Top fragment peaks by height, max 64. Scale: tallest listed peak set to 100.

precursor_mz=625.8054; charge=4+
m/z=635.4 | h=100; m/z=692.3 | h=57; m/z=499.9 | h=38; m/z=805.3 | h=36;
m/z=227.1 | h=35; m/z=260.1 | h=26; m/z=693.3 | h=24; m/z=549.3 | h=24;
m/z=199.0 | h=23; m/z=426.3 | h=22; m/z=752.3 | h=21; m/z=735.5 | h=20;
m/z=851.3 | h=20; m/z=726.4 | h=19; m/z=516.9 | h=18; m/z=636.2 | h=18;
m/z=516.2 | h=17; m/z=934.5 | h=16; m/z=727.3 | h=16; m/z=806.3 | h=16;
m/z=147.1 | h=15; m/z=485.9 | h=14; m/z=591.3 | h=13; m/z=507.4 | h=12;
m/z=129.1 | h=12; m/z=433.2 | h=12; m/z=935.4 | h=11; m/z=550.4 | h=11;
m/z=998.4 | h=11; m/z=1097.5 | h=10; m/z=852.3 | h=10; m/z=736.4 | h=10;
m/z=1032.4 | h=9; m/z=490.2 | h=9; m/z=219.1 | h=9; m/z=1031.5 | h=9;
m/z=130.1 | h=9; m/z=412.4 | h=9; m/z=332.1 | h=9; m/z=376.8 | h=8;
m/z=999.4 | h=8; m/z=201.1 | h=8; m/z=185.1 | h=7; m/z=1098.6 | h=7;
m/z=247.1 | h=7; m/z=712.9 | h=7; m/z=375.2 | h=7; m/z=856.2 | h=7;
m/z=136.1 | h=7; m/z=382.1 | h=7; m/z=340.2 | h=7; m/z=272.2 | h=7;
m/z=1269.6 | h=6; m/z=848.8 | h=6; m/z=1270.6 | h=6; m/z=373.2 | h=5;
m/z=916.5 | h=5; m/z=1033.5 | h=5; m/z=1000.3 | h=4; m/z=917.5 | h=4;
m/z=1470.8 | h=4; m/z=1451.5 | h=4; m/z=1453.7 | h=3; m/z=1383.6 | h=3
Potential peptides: {"SQDHFHVFVGDLSPEITTDDIK": "99%"}
Chemical formula: C111H166N28O38
Matched intensity: 69%
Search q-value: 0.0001
From protein: Cytotoxic granule associated RNA binding protein TIA1 (tia1.L, Q68EU5)
Precursor neutral mass: 2499.192 Da
Annotation:
- y1-H2O, 129.1
- y1, 147.1
- b2-NH3, 199.0
- y2, 260.1
- y3, 375.2
- b6 2+, 376.8
- b7 2+, 426.3
- y4, 490.2
- b8 2+, 499.9
- y9 2+, 516.2
- b9 2+, 549.3
- y5, 591.3
- b11 2+, 635.4
- y6, 692.3
- y6 13C, 693.3
- b13-H2O 2+, 726.4
- b13 2+, 735.5
- b6, 752.3
- y7, 805.3
- y7 13C, 806.3
- b7, 851.3
- b7 13C, 852.3
- y8-H2O, 916.5
- y8-H2O 13C, 917.5
- y8, 934.5
- y8 13C, 935.4
- b8, 998.4
- b8 13C, 999.4
- y9, 1031.5
- b9, 1097.5
- b9 13C, 1098.6
- b11, 1269.6
- b11 13C, 1270.6

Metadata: Origin (species): Xenopus laevis. Sample details: material: egg extract; extract: biotinylated H3.3 N-terminal tail peptide pull-down, streptavidin beads. Proteins were digested with trypsin. The measurements used Orbitrap Fusion as the mass spectrometer and HCD for fragmentation. Fragments were measured at unit resolution, so match them within 0.5 m/z.